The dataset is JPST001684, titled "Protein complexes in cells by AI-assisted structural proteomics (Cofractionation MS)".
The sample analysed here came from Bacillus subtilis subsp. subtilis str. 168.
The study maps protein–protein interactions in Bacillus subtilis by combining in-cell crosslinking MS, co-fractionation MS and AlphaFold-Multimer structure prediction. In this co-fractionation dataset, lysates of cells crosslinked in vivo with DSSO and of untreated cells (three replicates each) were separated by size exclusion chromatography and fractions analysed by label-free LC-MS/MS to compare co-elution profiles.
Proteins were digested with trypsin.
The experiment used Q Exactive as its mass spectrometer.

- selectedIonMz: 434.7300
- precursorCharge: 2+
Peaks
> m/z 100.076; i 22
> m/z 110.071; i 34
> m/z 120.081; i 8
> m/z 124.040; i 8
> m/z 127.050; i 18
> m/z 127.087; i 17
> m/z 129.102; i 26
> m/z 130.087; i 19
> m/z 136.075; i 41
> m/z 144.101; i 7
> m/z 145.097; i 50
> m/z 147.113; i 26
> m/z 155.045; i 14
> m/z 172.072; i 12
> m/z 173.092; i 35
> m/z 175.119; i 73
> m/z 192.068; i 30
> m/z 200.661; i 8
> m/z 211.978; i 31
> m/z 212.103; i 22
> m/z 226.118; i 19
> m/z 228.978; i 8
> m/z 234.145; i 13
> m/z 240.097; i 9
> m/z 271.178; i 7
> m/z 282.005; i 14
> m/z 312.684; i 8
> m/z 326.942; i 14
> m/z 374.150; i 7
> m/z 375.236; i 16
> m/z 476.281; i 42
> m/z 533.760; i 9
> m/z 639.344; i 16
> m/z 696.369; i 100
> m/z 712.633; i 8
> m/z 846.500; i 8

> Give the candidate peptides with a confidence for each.
ATGYTSIR, 0.99

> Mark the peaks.
mz,ion
136.075,imm. Y
145.097,a2
173.092,b2
175.119,y1
212.103,b3-H2O
271.178,y2-NH3
375.236,y3
476.281,y4
639.344,y5
696.369,y6

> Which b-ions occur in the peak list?
b2.

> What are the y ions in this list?
y1, y3, y4, y5 and y6.

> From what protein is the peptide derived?
General stress protein 18 (yfkM, P80876), residues 121 to 128.